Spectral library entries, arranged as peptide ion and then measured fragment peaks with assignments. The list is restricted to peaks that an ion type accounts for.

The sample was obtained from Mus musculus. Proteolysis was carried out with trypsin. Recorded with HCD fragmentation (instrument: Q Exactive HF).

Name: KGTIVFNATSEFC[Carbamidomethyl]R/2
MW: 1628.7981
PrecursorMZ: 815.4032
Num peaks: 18
120.081 55 Imm-F
133.043 6 Imm-C(cam)
175.118 33 y1
186.124 21 b2
254.149 9 internal-GTI-H2O
272.162 8 internal-GTI
287.171 21 b3
382.243 7 b4-H2O
482.217 12 y3
646.387 9 b6
698.286 8 y5
799.334 11 y6
870.368 22 y7
984.417 55 y8
1131.486 100 y9
1230.558 54 y10
1343.646 8 y11
1501.698 22 y13
Assignment confidence: near certain, 99%

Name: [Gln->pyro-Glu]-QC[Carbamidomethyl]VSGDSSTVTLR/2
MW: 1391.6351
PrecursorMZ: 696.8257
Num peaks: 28
101.071 8 Imm-Q
133.043 9 Imm-C(cam)
145.060 7 internal-SG
158.092 8 y1-NH3
159.112 9 internal-VS-CO
173.128 40 internal-TV-CO
175.119 59 y1
187.107 18 internal-VS
201.122 16 internal-TV
215.138 7 internal-TL
244.073 35 a2
260.087 9 internal-SGD
272.069 100 b2
288.201 14 y2
343.143 14 a3
347.119 9 internal-SGDS
371.137 20 b3
372.222 8 y3-NH3
389.249 34 y3
458.167 9 b4
488.320 14 y4
589.366 9 y5
676.395 19 y6
763.428 51 y7
878.456 19 y8
917.471 7 y9-H2O
935.479 30 y9
1022.505 50 y10
Assignment confidence: near certain, 99%

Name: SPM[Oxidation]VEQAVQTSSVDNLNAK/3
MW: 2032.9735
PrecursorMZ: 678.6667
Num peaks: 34
147.112 42 y1
157.097 15 a2
159.112 17 internal-SV-CO
185.094 15 b2
186.087 38 internal-NA
187.107 15 internal-SV
201.123 12 y2-NH3
218.149 21 y2
228.134 60 internal-VQ
229.118 14 internal-VE
230.077 14 internal-DN
245.095 19 internal-PM[Oxidation]
268.129 11 b3-CH4SO
299.171 12 internal-QAV
315.166 39 y3-NH3
332.128 19 b3
332.192 72 y3
344.162 17 internal-PM[Oxidation]V
431.193 55 b4
445.277 17 y4
473.204 34 internal-PM[Oxidation]VE
504.211 11 internal-M[Oxidation]VEQ
559.321 39 y5
560.235 42 b5
601.260 12 internal-PM[Oxidation]VEQ
674.343 74 y6
688.297 78 b6
695.330 19 b7-CH4SO
741.314 34 b7-H2O
759.330 100 b7
773.417 48 y7
860.438 38 y8
947.470 51 y9
1048.523 30 y10
Assignment confidence: near certain, 99%

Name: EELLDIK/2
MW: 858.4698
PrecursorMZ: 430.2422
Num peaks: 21
84.045 18 Imm-E-H2O
84.081 6 Imm-K-NH3
86.097 100 Imm-L/I
102.055 10 a1
129.102 12 y1-H2O
130.086 9 y1-NH3
147.112 21 y1
199.180 4 internal-LL-CO
201.123 6 internal-LD-CO
227.176 3 internal-LL
229.118 3 internal-LD
231.097 5 a2
241.081 4 b2-H2O
242.185 1 y2-H2O
259.091 3 b2
260.196 18 y2
342.202 7 internal-LLD
354.167 1 b3-H2O
375.222 7 y3
488.305 5 y4
601.392 3 y5
Assignment confidence: very likely, 95%